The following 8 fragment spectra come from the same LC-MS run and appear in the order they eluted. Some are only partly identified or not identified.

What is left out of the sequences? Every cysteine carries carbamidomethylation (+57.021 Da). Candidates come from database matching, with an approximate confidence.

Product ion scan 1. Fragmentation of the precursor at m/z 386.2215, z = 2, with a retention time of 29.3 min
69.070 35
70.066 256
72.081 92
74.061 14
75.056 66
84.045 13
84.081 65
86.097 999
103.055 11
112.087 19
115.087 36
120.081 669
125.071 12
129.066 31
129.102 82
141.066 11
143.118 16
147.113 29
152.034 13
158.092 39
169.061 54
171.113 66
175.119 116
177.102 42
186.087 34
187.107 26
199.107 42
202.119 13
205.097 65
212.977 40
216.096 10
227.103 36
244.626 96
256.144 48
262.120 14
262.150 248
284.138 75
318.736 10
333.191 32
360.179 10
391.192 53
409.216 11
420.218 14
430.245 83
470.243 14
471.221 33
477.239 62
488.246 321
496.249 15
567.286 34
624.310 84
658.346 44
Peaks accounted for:
y1+ +R 175.119
y2+ +S 262.150
y3+ +E 391.192
y4+ +P 488.246
y4++ 244.626
y6+ +LG 658.346
y1-NH3+ 158.092
y4-NH3+ 471.221
int(LG-CO) 143.118
int(LG) 171.113
int(PE-CO) 199.107
int(PE) 227.103
immonium P 70.066
immonium E-H2O 84.045
immonium L/I 86.097
immonium R-NH3 112.087
Best match: LLGPESR
Confidence: likely
Apparently also in the isolation window: FGASSRF (2+), giving b2+ 205.097, y3+ 409.216, y4+ 496.249, y5+ 567.286, y6+ 624.310

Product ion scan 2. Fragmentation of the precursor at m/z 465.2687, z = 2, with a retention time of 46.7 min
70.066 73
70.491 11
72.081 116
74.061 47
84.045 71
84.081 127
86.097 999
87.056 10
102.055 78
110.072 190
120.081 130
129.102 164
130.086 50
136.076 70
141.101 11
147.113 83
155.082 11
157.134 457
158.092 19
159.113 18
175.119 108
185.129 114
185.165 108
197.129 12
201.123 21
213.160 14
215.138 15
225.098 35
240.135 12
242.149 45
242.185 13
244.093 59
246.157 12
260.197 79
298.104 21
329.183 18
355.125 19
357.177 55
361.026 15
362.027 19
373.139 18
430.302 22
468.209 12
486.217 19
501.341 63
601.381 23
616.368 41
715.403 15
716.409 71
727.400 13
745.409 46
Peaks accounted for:
y1+ +K 147.113
y2+ +L 260.197
y4+ +GI 430.302
y6+ +AD 616.368
y7+ +E 745.409
b2+ +LA 185.129
y1-H2O+ 129.102
y1-NH3+ 130.086
y2-H2O+ 242.185
y7-H2O+ 727.400
a2+ 157.134
int(ADG) 244.093
int(ADGI) 357.177
int(EADG) 373.139
immonium E-H2O 84.045
immonium K-NH3 84.081
immonium L/I 86.097
immonium E 102.055
Best match: LAEADGILK
Confidence: likely

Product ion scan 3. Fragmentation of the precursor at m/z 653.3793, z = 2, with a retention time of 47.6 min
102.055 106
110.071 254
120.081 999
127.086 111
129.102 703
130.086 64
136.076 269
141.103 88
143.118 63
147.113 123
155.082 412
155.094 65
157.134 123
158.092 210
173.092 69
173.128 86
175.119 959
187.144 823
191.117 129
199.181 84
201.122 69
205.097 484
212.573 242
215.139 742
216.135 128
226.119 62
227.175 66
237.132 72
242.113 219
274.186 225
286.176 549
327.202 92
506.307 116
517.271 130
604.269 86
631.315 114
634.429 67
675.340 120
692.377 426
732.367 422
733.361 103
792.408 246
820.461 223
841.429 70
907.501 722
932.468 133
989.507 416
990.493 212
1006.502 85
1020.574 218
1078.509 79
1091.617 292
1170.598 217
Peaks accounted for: nothing assigned
Best match: none found

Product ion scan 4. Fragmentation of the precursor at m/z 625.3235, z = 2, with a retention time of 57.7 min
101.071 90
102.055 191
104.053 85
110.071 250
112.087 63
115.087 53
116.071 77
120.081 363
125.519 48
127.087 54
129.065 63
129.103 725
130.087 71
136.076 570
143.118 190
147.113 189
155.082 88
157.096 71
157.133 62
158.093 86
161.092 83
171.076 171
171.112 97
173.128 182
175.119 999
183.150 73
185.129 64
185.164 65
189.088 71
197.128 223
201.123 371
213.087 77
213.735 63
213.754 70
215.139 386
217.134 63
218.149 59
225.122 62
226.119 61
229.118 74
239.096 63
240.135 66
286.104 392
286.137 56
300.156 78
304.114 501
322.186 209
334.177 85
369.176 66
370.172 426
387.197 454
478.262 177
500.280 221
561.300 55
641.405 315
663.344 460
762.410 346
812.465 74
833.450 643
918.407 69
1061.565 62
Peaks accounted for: nothing assigned
Best match: no reliable match

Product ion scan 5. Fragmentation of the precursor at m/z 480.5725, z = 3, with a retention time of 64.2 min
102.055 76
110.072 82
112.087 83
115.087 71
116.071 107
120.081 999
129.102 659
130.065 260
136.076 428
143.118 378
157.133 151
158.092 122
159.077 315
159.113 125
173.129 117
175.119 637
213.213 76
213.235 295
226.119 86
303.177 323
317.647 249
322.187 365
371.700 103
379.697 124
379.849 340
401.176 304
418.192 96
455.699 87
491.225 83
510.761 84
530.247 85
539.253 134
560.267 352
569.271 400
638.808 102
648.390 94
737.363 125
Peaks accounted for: nothing assigned
Best match: no peptide assigned

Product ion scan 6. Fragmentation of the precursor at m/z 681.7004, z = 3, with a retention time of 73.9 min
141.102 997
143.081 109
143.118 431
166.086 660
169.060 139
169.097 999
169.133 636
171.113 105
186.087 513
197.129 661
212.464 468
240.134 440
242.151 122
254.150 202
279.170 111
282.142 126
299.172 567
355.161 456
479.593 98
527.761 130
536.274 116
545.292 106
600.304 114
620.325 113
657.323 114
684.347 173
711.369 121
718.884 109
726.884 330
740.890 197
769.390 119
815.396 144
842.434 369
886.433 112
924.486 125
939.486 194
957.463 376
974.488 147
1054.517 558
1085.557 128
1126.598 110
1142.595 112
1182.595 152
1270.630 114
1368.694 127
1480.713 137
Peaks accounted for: nothing assigned
Best match: no confident match

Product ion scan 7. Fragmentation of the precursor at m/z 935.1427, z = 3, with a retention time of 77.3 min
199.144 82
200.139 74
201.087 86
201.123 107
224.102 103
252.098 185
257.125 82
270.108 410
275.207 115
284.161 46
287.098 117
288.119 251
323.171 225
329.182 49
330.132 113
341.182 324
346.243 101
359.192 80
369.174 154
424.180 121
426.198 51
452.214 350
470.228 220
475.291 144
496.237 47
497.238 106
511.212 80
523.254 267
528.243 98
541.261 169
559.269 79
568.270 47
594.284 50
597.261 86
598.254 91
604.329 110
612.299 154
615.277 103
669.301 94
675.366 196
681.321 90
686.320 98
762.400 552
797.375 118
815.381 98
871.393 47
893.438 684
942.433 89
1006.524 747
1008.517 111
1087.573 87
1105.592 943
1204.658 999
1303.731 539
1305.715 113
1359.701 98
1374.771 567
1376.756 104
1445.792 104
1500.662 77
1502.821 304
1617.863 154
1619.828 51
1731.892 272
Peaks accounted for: nothing assigned
Best match: unknown

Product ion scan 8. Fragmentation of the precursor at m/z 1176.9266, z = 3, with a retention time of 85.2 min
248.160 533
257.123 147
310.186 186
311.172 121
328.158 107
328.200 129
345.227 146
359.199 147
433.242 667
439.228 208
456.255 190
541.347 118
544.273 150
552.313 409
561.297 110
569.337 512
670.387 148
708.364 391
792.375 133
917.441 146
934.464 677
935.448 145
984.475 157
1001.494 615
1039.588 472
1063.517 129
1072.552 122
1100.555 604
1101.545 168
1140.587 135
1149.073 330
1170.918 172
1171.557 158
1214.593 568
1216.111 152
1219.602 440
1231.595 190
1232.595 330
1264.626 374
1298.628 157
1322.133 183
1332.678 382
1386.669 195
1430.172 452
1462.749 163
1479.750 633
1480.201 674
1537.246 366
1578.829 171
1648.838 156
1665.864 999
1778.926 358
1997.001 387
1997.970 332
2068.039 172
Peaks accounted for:
y2+ +TK 248.160
y4+ +GQ 433.242
y5+ +Q 561.297
y6+ +F 708.364
y8+ +PE 934.464
y9+ +E 1063.517
y10+ +R 1219.602
y11+ +I 1332.678
y12+ +F 1479.750
y13+ +V 1578.829
y14+ +S 1665.864
y15+ +L 1778.926
y17+ +SM 1997.001
y18+ +A 2068.039
y21++ +GTA 1149.073
y22++ +M 1214.593
y27++ 1480.201
b3+ +KAQ 328.200
b4+ +Q 456.255
b5+ +I 569.337
b6+ +T 670.387
b9+ +SED 1001.494
b10+ +V 1100.555
b11+ +M 1231.595
y3-NH3+ 359.199
y5-NH3+ 544.273
y8-NH3+ 917.441
y12-NH3+ 1462.749
y14-NH3+ 1648.838
y21-NH3++ 1140.587
b3-H2O+ 310.186
b3-NH3+ 311.172
b4-NH3+ 439.228
b5-NH3+ 552.313
b9-NH3+ 984.475
a5+ 541.347
a10+ 1072.552
parent-NH3+++ 1170.918
int(QQ) 257.123
int(AQQ) 328.158
b11+ iso1 1232.595
Best match: KAQQITSEDVMGTAASMLSVFIREPEFQGQTK as its M+1 isotope
Confidence: very likely

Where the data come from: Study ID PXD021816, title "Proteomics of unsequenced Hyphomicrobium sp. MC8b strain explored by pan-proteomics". Sample species: Hyphomicrobium sp. MC8b. Protease for the digest: trypsin. Recorded on Q Exactive HF.